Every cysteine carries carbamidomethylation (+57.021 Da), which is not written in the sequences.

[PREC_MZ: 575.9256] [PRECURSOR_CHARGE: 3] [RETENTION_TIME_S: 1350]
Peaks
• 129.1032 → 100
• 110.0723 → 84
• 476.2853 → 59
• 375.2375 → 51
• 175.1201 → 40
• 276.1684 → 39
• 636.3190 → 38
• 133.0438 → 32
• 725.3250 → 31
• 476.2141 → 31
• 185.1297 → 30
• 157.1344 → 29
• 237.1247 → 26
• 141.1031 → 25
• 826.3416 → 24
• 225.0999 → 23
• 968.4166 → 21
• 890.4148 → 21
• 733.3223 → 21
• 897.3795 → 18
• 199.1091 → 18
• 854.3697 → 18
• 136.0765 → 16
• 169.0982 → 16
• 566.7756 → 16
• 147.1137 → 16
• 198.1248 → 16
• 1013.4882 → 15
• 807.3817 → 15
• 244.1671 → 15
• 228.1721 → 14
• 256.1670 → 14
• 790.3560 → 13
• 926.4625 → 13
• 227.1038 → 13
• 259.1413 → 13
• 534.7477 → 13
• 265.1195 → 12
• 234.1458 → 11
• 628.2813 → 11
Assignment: VKTECDADGNCTVTR
Chance of being right: 98%
Other contenders: none in contention
Modified residues: only the fixed ones
Monoisotopic mass: 1724.7458 Da
Bond coverage: 8 of 14
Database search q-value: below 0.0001
Source protein: Mitochondrial peculiar membrane protein 1 (CAALFM_CR03120WA, A0A1D8PSE0)
Peak labels: y4+ at 476.2853, y3+ at 375.2375, y1+ at 175.1201, y2+ at 276.1684, y5+ at 636.3190, C(cam) immonium at 133.0438, b6+ at 733.3223, y7+ at 807.3817, b2+ at 228.1721, y7-NH3+ at 790.3560, y2-NH3+ at 259.1413

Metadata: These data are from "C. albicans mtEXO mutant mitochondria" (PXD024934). Species of origin: Candida albicans. Sample conditions: material: isolated mitochondria; extract: FASP trypsin digest. Digestion was done with trypsin. Instrument: LTQ Orbitrap Elite, HCD.